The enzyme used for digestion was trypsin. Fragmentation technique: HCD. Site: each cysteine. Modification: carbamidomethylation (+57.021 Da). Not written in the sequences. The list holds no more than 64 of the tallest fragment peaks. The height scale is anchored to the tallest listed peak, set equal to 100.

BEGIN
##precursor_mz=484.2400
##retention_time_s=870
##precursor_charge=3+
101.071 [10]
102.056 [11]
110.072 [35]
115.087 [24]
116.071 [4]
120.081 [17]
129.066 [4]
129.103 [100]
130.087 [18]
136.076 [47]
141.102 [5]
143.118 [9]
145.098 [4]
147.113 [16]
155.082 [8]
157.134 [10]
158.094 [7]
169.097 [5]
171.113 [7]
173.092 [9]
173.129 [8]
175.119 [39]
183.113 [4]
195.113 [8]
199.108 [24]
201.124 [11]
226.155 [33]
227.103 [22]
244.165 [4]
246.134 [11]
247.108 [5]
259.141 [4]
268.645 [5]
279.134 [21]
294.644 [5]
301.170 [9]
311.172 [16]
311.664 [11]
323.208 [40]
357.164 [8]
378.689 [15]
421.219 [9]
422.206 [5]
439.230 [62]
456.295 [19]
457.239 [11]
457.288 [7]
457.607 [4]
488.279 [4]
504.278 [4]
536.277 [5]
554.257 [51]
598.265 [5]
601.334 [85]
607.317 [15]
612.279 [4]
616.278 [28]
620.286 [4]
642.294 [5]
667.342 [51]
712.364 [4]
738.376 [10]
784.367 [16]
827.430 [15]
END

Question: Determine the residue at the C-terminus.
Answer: Arginine, written R.

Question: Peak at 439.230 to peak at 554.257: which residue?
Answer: Spacing 115.027 -> aspartate (D), residue mass 115.027.

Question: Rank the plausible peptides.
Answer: {"TPKECPAIDYTR": "confident, 99%"}

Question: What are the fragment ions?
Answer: immonium E (102.056); immonium Y (136.076); y1-17 (158.094); a2 (171.113); y1 (175.119); b2 (199.108); y2-17 (259.141); b6^2 (357.164); y3-18 (421.219); y3-17 (422.206); y3 (439.230); y4 (554.257); b5-18 (598.265); int PKECP (612.279); b5 (616.278); y5 (667.342); y6 (738.376); b7 (784.367)